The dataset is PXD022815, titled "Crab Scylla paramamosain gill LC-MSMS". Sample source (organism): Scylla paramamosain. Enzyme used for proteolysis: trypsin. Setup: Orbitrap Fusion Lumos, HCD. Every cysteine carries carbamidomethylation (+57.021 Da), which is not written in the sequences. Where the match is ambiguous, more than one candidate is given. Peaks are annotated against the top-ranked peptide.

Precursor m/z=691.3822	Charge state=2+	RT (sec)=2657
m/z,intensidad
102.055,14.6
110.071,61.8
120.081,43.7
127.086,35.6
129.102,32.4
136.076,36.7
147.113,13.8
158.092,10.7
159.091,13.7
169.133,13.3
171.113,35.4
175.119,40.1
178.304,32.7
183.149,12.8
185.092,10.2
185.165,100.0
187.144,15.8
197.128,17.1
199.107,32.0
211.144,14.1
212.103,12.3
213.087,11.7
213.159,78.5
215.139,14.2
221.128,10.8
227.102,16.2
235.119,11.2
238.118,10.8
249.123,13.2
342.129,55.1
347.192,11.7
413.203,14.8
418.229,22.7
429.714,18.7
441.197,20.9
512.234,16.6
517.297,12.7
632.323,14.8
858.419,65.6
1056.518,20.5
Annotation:
ion	m/z
a2	185.165
b2	213.159
y8	858.419
internal-PED	342.129
y1-H2O	129.102
y4	418.229
internal-PEDV	441.197
y10	1056.518
y8(2+)	429.714
internal-PEDVA	512.234
y6	632.323
immonium E	102.055
y1	147.113
y5	517.297
y3	347.192
What it could be:
1) IVLPTPEDVAAEK	secure
Error: -0.1 ppm
Explained intensity: 48%
Bond coverage: 8 of 12
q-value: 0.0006
Taxon: Scylla paramamosain
Stretches of unproven order: I1-V2, P4-T5, P6-E7, A11-E12